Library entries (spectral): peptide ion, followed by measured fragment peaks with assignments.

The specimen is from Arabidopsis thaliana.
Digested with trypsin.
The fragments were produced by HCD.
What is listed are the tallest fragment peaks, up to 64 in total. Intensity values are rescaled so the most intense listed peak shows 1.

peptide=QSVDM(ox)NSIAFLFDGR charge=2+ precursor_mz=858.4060
178.2243[1.000]; 178.2424[0.028]; 178.2521[0.035]; 178.2636[0.011]; 188.1027[0.013] (a2); 198.0876[0.022] (b2-H2O); 216.0974[0.012] (b2); 232.1400[0.074] (y2)
263.0691[0.012]; 280.1314[0.013]; 297.1561[0.024] (b3-H2O); 298.1394[0.015] (b3-NH3); 347.1671[0.020] (y3); 383.3699[0.011]; 413.1665[0.022] (b4-NH3); 494.2367[0.027] (y4)
607.3214[0.029] (y5); 706.1556[0.013]; 743.2784[0.016]; 754.3875[0.047] (y6); 809.3680[0.013]; 817.4052[0.027]; 825.4254[0.091] (y7); 938.5077[0.045] (y8)
1025.5411[0.041] (y9); 1044.0129[0.012]; 1139.5917[0.030] (y10); 1222.6035[0.018]; 1337.6454[0.043] (y12-CH4SO)
How sure: 0.99

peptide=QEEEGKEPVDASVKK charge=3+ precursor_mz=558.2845
147.1122[0.351] (y1); 157.0966[0.155]; 159.0759[0.323] (internal AS); 169.1330[0.265]; 178.2178[0.542]; 178.2380[0.312]; 185.0916[0.209]; 186.1232[0.297] (internal GK)
195.0758[0.214]; 212.1023[0.135]; 213.0864[0.197]; 228.0975[0.179]; 228.1702[0.110] (internal VK); 230.1131[0.168] (a2); 240.0975[0.211] (b2-H2O); 240.1335[0.132]
241.0813[0.473] (b2-NH3); 244.1650[0.189]; 256.0923[0.111] (internal DAS-H2O); 257.1968[0.102] (y2-H2O); 274.1032[0.132] (internal DAS); 275.2076[0.357] (y2); 297.1566[0.133] (internal EGK-H2O); 312.1551[0.203] (internal PVD)
315.1664[0.159] (internal EGK); 355.1606[0.152]; 369.1414[0.102] (b3-H2O); 370.1248[0.139] (b3-NH3); 383.1937[0.106] (internal PVDA); 397.6700[0.155]; 406.6749[0.199] (b7-H2O++); 422.2510[0.215] (y8++)
426.1996[0.136]; 444.2087[0.099] (internal EEGK); 455.2027[0.099] (b8-H2O++); 461.3086[0.205] (y4); 470.2238[0.096] (internal PVDAS); 498.1848[0.128] (b4-H2O); 532.3454[0.390] (y5); 543.7760[0.506]
551.2831[0.142]; 555.2172[0.194]; 569.2908[0.094] (internal PVDASV); 572.2332[0.132]; 573.2456[0.135]; 575.2676[0.313]; 587.2903[0.133]; 635.8195[0.253]
647.3729[0.932] (y6); 683.3001[0.192] (b6-H2O); 684.2885[0.169] (b6-NH3); 703.3630[0.101]; 746.4403[0.247] (y7); 774.3978[0.130]; 794.3312[0.182]; 795.3213[0.401]
813.3277[0.674] (b7-NH3); 843.4933[1.000] (y8); 857.4730[0.142]; 858.4752[0.149]; 954.5202[0.095] (y9-H2O); 972.5349[0.182] (y9); 989.4872[0.106]; 1086.5417[0.274]
How sure: 0.99

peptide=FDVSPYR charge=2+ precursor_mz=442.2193
103.0539[0.020]; 112.0868[0.017] (imm(R-NH3)); 116.0702[0.014]; 120.0806[1.000] (imm(F)); 120.0891[0.012]; 129.1017[0.012]; 136.0755[0.043] (imm(Y)); 146.0962[0.018]
157.0968[0.025] (internal SP-CO); 158.0923[0.033] (y1-NH3); 159.1127[0.019] (internal VS-CO); 175.1187[0.214] (y1); 178.2194[0.125]; 178.2392[0.038]; 185.0918[0.031] (internal SP); 187.1073[0.055] (internal VS)
187.9604[0.015]; 190.0862[0.014]; 191.1177[0.043]; 192.9614[0.023]; 206.0926[0.018]; 210.9720[0.049]; 215.1026[0.015] (internal DV); 217.0969[0.167]
218.1212[0.019]; 233.1284[0.075] (internal PY-CO); 235.1075[0.191] (a2); 261.1230[0.052] (internal PY); 263.1024[0.170] (b2); 278.1494[0.032]; 284.1244[0.015]; 316.1645[0.011]
321.1556[0.060] (y2-NH3); 330.1448[0.011]; 338.1816[0.031] (y2); 348.1599[0.019]; 375.2010[0.021]; 417.2209[0.012] (y3-H2O); 418.2079[0.208] (y3-NH3); 435.2347[0.182] (y3)
487.2277[0.016]; 488.2196[0.015]; 492.2563[0.026]; 504.2552[0.013] (y4-H2O); 505.2409[0.083] (y4-NH3); 522.2660[0.293] (y4); 591.3231[0.014]; 603.3240[0.030] (y5-H2O)
604.3179[0.012]; 621.3344[0.372] (y5); 718.3474[0.014] (y6-H2O); 719.3339[0.015] (y6-NH3); 736.3602[0.216] (y6)
How sure: 0.99